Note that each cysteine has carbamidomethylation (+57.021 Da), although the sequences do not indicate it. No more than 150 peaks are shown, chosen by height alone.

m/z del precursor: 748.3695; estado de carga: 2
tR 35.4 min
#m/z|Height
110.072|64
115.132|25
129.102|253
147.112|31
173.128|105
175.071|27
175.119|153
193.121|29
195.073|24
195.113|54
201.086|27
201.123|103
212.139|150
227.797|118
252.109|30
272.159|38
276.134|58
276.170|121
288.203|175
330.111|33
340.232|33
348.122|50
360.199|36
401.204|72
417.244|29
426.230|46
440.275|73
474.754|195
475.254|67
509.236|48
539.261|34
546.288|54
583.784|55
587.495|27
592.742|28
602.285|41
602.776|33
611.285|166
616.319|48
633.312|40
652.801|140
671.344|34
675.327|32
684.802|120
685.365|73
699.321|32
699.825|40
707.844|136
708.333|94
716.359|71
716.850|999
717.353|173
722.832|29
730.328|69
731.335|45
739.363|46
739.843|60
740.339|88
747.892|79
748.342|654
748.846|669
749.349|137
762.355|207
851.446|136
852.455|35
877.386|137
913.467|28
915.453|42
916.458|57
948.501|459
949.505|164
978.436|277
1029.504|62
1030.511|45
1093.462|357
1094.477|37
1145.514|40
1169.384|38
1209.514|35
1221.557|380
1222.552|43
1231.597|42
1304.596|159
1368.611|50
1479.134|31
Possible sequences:
- TVAEM(+15.99)PPAQDHKR (confidence 0.99)
Modifications: oxidation on M5
Elemental formula: C62H102N20O21S
Calculated mass: 1494.7249 Da
Mass error: -0.3 ppm
Bonds covered: 7 of 12
Source protein: Trifunctional purine biosynthetic protein adenosine-3 (Gart, Q64737)
Position in protein: 208-220
Annotated peaks: immonium H = 110.072, a2 = 173.128, y1 = 175.119, b2 = 201.123, b3 = 272.159, int AEM(+15.99)-H2O = 330.111, int AEM(+15.99) = 348.122, b4 = 401.204, y7++ = 426.230, y3 = 440.275, y8++ = 474.754, y8++ isotope = 475.254, int PPAQD = 509.236, y9-H2O++ = 539.261, b12-NH3++ = 652.801, precursor-H2O++ = 739.363, y7 = 851.446, y7 isotope = 852.455, y8 = 948.501, y8 isotope = 949.505, b12-NH3 = 1304.596
Further peaks fit a co-eluting peptide: KM(+15.99)KDTDSEEEIR, charge 2, m/z 748.84; its peaks: y2 = 288.203, y3 = 417.244, y4 = 546.288, y5 = 675.327, y7 = 877.386, y8 = 978.436, y9 = 1093.462, y10 = 1221.557

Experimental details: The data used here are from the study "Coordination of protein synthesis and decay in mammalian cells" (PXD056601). Sample species: Mus musculus. The peptides come from proteins digested with trypsin. The instrument in this experiment was Orbitrap Exploris 480; ions were fragmented by HCD.